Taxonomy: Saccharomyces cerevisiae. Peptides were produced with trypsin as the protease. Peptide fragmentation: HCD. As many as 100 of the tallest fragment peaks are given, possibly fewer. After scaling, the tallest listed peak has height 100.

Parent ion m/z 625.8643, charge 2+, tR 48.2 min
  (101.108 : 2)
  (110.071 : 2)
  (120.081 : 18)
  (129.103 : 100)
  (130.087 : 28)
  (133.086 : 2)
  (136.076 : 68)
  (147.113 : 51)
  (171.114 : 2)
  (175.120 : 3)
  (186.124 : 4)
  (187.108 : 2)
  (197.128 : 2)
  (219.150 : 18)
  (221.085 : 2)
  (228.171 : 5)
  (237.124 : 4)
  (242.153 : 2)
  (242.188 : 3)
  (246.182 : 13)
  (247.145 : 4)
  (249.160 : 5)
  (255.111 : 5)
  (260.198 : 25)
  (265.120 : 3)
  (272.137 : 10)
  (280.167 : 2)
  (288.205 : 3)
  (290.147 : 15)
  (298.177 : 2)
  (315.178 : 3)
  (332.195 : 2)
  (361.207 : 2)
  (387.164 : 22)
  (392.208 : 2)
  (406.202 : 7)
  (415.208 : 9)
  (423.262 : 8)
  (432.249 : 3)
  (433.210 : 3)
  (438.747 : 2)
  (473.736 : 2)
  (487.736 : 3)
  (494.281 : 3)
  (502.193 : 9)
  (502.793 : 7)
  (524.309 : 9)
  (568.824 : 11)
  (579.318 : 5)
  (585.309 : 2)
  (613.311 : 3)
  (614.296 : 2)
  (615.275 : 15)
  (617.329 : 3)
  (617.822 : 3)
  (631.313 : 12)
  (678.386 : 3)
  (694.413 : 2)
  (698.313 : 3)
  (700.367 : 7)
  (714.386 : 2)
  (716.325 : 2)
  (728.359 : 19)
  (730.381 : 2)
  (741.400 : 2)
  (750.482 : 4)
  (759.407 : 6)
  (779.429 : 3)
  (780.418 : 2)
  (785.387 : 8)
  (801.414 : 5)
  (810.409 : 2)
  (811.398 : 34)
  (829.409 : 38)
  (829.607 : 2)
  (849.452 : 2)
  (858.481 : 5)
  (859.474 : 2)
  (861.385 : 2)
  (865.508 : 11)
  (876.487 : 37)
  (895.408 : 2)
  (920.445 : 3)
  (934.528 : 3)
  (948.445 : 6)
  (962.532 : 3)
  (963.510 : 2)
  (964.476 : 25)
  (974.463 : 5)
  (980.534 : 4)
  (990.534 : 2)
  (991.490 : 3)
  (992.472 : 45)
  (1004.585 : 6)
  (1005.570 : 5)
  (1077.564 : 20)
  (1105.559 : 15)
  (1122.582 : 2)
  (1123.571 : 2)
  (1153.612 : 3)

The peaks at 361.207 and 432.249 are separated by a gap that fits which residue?
The interval measures 71.042 and matches alanine (A), residue mass 71.037.

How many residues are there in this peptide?
A total of 11 residues.

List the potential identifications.
FVKPTVFADVK [high]

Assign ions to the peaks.
129.10 (y1-H2O) | 147.11 (y1) | 876.49 (y8) | 130.09 (y1-NH3) | 219.15 (a2) | 120.08 (imm. F) | 246.18 (y2) | 631.31 (internal PTVFAD) | 502.79 (y9²⁺) | 1004.59 (y9) | 579.32 (y5) | 228.17 (y2-H2O) | 858.48 (y8-H2O) | 247.15 (b2) | 779.43 (y7) | 433.21 (internal VFAD) | 494.28 (y9-NH3²⁺) | 432.25 (y4) | 678.39 (y6) | 101.11 (imm. K) | 298.18 (internal PTV) | 361.21 (y3) | 280.17 (internal PTV-H2O) | 438.75 (y8²⁺)

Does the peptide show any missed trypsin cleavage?
No site was missed.

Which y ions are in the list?
y1, y2, y3, y4, y5, y6, y7, y8 and y9.

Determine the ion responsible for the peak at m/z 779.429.
m/z 779.429 represents y7, namely the last 7 residues (TVFADVK), charge 1+.

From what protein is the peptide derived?
Aldehyde dehydrogenase 5, mitochondrial (ALD5, P40047), residues 400 to 410.